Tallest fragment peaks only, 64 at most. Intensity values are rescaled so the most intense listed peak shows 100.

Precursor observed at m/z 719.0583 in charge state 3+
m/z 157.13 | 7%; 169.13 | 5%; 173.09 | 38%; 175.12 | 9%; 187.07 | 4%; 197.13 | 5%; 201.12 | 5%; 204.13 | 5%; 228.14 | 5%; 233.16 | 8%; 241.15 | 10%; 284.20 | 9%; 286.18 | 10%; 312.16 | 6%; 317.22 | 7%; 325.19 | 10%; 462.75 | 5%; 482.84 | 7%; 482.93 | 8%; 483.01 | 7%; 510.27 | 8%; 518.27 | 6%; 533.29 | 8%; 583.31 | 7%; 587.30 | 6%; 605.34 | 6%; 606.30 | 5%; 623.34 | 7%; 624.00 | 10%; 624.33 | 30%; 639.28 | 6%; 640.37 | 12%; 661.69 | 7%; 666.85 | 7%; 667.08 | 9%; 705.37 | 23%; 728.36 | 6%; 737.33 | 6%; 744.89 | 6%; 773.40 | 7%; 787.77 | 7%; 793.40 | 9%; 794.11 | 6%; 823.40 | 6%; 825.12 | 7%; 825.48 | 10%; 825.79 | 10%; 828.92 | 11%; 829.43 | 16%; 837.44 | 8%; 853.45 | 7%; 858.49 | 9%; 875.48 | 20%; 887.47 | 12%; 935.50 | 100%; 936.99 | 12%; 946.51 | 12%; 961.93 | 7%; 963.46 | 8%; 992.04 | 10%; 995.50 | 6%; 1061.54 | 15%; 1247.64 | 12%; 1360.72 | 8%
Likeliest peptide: TAIPVQNALK[+58.0055]DAGITASELGK
Assignment confidence: medium, 75%
Neutral mass: 2154.153 Da
Fragment matches: y(18)^2 935.50, b(2) 173.09, y(12)^2 624.33, y(7) 705.37, y(9) 875.48, y(16)-17^2 isotope 829.43, y(11) 1061.54, y(10) 946.51, y(12) 1247.64, y(16)-17^2 828.92, y(18)^3 624.00, b(3) 286.18, internal PVQ 325.19, y(19)^2 992.04, internal PVQNA 510.27, y(16)^2 837.44, y(13) 1360.72, y(5) 533.29, y(19)^3 661.69, y(3) 317.22, y(15)^2 773.40, b(11)^2 605.34, y(6)-17 587.30, internal PV 197.13, y(2) 204.13, internal PV-28 169.13, internal DA 187.07

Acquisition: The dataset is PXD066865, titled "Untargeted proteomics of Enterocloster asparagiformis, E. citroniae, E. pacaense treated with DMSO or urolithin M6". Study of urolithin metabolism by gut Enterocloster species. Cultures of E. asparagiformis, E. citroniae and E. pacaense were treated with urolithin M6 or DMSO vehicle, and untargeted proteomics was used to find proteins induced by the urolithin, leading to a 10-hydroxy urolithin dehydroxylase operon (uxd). Experimental condition: material: cell lysate; treatment: vehicle (DMSO); time: 4 h. The proteins had been digested by trypsin. For these measurements the instrument was Orbitrap Fusion.